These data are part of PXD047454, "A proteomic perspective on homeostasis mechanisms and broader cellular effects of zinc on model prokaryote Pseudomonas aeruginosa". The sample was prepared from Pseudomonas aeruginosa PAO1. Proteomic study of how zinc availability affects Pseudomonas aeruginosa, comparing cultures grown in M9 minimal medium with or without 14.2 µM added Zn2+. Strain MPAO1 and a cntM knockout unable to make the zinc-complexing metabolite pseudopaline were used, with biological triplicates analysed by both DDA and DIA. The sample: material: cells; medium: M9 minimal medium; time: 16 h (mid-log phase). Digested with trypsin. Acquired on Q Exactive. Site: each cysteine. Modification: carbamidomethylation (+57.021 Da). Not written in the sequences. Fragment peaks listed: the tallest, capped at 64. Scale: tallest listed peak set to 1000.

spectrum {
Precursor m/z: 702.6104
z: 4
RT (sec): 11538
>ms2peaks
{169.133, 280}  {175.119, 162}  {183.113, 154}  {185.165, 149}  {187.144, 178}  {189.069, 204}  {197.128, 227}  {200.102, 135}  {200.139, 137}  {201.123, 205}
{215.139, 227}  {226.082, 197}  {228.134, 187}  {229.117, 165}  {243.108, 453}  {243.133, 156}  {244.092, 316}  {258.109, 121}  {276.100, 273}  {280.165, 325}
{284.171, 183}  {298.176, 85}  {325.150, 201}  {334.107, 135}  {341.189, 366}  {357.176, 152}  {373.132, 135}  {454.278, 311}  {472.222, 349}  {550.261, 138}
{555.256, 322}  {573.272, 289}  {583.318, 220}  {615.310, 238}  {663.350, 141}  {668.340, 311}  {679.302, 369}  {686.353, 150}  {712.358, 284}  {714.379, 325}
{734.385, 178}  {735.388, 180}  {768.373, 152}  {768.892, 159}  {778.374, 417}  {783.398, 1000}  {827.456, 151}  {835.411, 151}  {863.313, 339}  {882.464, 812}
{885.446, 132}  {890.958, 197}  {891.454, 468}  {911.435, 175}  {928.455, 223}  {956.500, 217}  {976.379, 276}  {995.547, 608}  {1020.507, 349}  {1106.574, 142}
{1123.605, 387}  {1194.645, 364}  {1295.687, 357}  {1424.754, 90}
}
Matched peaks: internal PV-CO = 169.133; internal VT-H2O = 183.113; internal TI-CO = 187.144; b2 = 189.069; internal PV = 197.128; internal AQ = 200.102; internal IN-CO = 200.139; internal VT = 201.123; internal TI = 215.139; internal IN = 228.134; internal LD = 229.117; internal NQ = 243.108; internal EL = 243.133; internal DQ = 244.092; internal QE = 258.109; b3 = 276.100; internal PVT-H2O = 280.165; y2 = 284.171; internal PVT = 298.176; y3 = 341.189; internal LDQ = 357.176; internal DQE = 373.132; y4 = 454.278; b5 = 472.222; b6-H2O = 555.256; b6 = 573.272; y5 = 583.318; b7-H2O = 668.340; b7 = 686.353; y6 = 712.358; y7 = 783.398; y8 = 882.464; y16++ = 890.958; b9-NH3 = 911.435; b9 = 928.455; y9 = 995.547; y10-NH3 = 1106.574; y10 = 1123.605; y11 = 1194.645; y12 = 1295.687; y13 = 1424.754
Sequence: MGSPVTINQVLDQETAQLVAEELGHK [very strong]
Modified residues: none
Elemental formula: C120H199N33O42S
Precursor mass error: -1.6 ppm
Matched intensity: 68%
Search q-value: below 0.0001
Protein match: Translation initiation factor IF-2 (infB, Q9HV55)
Residues: 290-315
Species: Pseudomonas aeruginosa
Precursor neutral mass: 2806.412 Da